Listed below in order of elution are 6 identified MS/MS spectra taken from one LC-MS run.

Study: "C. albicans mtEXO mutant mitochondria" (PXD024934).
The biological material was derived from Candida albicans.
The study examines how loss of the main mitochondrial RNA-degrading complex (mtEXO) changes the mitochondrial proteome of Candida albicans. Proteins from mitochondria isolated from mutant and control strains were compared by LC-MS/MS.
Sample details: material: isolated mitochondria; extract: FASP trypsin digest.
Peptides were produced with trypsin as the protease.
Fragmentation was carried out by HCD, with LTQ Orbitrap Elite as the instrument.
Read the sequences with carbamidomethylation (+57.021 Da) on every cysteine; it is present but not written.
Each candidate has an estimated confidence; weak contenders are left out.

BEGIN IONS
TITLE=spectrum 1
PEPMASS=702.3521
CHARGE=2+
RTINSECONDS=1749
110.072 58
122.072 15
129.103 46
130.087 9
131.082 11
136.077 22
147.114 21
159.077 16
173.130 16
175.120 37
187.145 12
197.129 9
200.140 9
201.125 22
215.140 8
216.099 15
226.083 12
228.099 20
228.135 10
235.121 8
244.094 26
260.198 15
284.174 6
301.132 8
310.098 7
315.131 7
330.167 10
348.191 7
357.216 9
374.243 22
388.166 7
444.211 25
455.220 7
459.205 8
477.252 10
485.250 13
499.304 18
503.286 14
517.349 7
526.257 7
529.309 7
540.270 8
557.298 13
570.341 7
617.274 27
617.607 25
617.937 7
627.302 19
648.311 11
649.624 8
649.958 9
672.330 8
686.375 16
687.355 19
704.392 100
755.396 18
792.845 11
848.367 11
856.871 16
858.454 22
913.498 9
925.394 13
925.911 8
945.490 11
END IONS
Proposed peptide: SASSSATNQAPGGLR
Confidence in the match: good
Precursor error: +6.8 ppm
Explained intensity: 12%
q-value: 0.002
Order not fixed by the main ion series: S1-A2, S3-A6, T7-Q9, P11-L14
Assignments: 175.120 (y1), 228.099 (b3-H2O), 499.304 (y5), 159.077 (b2), 131.082 (a2), 913.498 (y9), 570.341 (y6), 315.131 (b4-H2O)

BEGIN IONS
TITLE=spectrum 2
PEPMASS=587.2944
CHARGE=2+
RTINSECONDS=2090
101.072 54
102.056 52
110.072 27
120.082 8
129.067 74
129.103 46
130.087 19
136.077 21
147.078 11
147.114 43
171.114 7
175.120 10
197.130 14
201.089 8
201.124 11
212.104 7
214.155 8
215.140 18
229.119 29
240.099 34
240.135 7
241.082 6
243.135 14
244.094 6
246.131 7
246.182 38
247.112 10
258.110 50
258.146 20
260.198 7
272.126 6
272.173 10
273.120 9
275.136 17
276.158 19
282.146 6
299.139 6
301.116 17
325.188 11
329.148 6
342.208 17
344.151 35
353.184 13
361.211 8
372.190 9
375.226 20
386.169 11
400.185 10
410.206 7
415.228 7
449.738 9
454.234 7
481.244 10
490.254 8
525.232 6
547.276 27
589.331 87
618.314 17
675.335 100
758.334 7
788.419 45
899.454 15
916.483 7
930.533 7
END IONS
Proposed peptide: GAEQLGAGDVEK
Confidence in the match: firm
Precursor error: +5.9 ppm
Explained intensity: 61%
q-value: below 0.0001
Order not fixed by the main ion series: G1-A2
Assignments: 675.335 (y7), 129.067 (b2), 101.072 (a2), 102.056 (immonium E), 258.110 (b3), 129.103 (y1-H2O), 788.419 (y8), 147.114 (y1), 240.099 (b3-H2O), 229.119 (internal VE), 547.276 (y5), 258.146 (y2-H2O), 375.226 (y3), 130.087 (y1-NH3), 276.158 (y2), 618.314 (y6), 301.116 (internal GAGD), 899.454 (y9-NH3), 201.124 (internal VE-CO), 386.169 (b4), 481.244 (b5-H2O), 449.738 (y9-H2O^2), 490.254 (y4), 201.089 (internal AE), 916.483 (y9), 171.114 (internal LG), 329.148 (internal AEQ), 244.094 (internal AGD), 272.126 (internal GDV)

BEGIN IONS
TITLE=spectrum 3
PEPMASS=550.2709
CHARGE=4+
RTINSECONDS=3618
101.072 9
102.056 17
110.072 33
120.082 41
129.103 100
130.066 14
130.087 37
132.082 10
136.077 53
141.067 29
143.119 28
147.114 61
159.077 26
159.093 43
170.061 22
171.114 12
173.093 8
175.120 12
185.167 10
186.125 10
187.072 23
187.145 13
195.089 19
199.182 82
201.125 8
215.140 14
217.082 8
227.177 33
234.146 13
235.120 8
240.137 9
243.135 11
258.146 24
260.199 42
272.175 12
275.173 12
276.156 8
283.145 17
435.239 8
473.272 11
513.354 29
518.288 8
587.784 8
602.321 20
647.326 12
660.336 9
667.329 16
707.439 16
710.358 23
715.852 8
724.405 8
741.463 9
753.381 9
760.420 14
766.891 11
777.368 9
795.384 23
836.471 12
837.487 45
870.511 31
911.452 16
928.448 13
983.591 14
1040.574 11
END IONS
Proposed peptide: ADAEKEHEDLDGKLEELEK
Confidence in the match: good
Precursor error: +7.2 ppm
Explained intensity: 32%
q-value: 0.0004
Order not fixed by the main ion series: A1-D2, A3-D11, G12-K13, E16-L17
Assignments: 129.103 (y1-H2O), 147.114 (y1), 130.087 (y1-NH3), 110.072 (immonium H), 870.511 (y7-H2O), 159.077 (a2), 258.146 (y2-H2O), 187.072 (b2), 102.056 (immonium E), 130.066 (y2-NH3^2), 760.420 (y6), 647.326 (y5), 473.272 (y8^2), 518.288 (y4), 276.156 (y2)

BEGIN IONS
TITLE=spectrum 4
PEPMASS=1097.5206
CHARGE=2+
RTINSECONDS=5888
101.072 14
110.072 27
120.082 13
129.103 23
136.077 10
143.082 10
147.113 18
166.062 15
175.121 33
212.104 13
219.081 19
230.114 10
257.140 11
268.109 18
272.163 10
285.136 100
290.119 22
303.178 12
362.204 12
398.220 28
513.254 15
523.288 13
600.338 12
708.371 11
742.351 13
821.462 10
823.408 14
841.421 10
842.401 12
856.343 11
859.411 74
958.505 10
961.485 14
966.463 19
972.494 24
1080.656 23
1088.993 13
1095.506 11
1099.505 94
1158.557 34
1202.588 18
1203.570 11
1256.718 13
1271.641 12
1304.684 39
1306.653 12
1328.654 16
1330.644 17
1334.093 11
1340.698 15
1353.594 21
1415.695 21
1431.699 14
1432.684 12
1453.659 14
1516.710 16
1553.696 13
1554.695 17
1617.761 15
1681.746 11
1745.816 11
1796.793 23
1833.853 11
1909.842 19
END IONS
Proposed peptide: FHLDQTVEEEGSNFSLGER
Confidence in the match: good
Precursor error: +13.3 ppm
Explained intensity: 46%
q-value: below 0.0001
Order not fixed by the main ion series: F1-H2, G11-N13, F14-L16, G17-E18
Assignments: 285.136 (b2), 1099.505 (b9), 175.121 (y1), 398.220 (b3), 110.072 (immonium H), 1796.793 (y16), 1353.594 (y12), 1909.842 (y17), 966.463 (y9), 1554.695 (y14 13C), 513.254 (b4), 101.072 (immonium Q), 823.408 (b7-H2O), 1553.696 (y14), 120.082 (immonium F), 212.104 (internal QT-H2O), 742.351 (b6), 1088.993 (precursor-NH3^2), 708.371 (y6), 1833.853 (b16), 257.140 (a2), 1681.746 (y15), 1095.506 (y10), 841.421 (b7), 230.114 (internal QT)

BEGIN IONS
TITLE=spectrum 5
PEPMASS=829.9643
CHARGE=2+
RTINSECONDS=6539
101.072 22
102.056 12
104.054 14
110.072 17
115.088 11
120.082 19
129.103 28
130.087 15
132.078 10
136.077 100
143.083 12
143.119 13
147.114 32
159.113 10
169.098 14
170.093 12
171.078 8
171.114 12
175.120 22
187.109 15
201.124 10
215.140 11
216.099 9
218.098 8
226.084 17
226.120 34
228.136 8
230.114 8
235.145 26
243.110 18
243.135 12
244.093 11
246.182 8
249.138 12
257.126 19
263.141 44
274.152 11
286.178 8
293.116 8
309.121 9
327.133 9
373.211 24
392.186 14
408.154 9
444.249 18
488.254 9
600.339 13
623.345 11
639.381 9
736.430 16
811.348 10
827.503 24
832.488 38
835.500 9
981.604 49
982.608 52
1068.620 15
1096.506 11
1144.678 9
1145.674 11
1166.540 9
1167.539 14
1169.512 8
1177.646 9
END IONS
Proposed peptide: GLYSGLGAQLVGVAPEK
Confidence in the match: good
Precursor error: +6.1 ppm
Explained intensity: 30%
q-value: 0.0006
Order not fixed by the main ion series: G1-L2, Y3-L6, G7-V11, G12-V13, P15-E16
Assignments: 136.077 (immonium Y), 147.114 (y1), 129.103 (y1-H2O), 373.211 (y3), 101.072 (immonium Q), 257.126 (internal GAQ), 444.249 (y4), 1068.620 (y11), 130.087 (y1-NH3), 600.339 (y6), 143.119 (a2), 171.114 (b2), 102.056 (immonium E), 228.136 (internal GLG)

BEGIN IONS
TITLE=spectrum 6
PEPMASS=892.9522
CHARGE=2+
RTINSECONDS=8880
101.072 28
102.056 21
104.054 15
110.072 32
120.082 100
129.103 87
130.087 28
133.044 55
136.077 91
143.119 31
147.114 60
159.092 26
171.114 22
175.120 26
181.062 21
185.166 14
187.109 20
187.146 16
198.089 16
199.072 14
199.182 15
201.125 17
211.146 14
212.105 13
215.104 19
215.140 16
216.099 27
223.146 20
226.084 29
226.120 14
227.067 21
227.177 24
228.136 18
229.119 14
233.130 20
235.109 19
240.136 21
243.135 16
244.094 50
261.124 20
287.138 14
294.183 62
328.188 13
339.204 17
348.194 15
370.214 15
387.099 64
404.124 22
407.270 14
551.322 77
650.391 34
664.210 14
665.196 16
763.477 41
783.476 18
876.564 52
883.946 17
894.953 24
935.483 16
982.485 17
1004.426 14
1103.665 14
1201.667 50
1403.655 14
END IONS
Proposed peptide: QDCYDNIILVGSIFK
Confidence in the match: firm
Precursor error: +4.7 ppm
Explained intensity: 61%
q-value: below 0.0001
Order not fixed by the main ion series: Q1-D2, Y4-I7, G11-S12
Assignments: 120.082 (immonium F), 136.077 (immonium Y), 129.103 (y1-H2O), 551.322 (y5), 387.099 (b3-NH3), 294.183 (y2), 147.114 (y1), 133.044 (immonium C(cam)), 876.564 (y8), 244.094 (b2), 763.477 (y7), 650.391 (y6), 226.084 (b2-H2O), 101.072 (a1), 130.087 (y1-NH3), 216.099 (a2), 227.177 (internal II), 404.124 (b3), 227.067 (b2-NH3), 228.136 (internal NI), 201.125 (internal SI), 883.946 (precursor-H2O^2), 665.196 (b5-NH3), 199.182 (internal II-CO), 348.194 (internal SIF), 407.270 (y3), 664.210 (b5-H2O), 1004.426 (b8-H2O)